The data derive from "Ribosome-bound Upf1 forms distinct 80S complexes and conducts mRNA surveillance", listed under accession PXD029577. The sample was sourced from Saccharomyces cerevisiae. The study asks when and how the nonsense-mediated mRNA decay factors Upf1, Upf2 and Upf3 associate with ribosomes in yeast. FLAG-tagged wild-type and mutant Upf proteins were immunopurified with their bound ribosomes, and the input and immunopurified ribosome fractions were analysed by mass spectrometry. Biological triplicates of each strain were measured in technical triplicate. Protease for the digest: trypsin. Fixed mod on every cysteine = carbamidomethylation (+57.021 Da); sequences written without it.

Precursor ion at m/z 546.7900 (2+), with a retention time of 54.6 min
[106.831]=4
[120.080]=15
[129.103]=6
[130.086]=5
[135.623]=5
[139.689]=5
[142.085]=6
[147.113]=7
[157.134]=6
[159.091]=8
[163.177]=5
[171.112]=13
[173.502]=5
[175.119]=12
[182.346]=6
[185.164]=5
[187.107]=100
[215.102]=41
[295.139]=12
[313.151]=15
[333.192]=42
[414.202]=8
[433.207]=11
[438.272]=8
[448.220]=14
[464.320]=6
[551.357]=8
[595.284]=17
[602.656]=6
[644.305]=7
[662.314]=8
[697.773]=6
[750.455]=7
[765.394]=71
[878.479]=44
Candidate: DVIGLFDWK, probability 0.99
Chemical formula: C53H77N11O14
Share of listed intensity explained: 72%
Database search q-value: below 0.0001
Measured neutral mass: 1091.565 Da
Peak labels:
| m/z | ion |
|---|---|
| 187.107 | a2 |
| 765.394 | y6 |
| 878.479 | y7 |
| 333.192 | y2 |
| 215.102 | b2 |
| 595.284 | y4 |
| 120.080 | imm(F) |
| 448.220 | y3 |
| 171.112 | internal-IG |
| 433.207 | internal-GLFD |
| 159.091 | imm(W) |
| 147.113 | y1 |
| 129.103 | y1-H2O |
| 130.086 | y1-NH3 |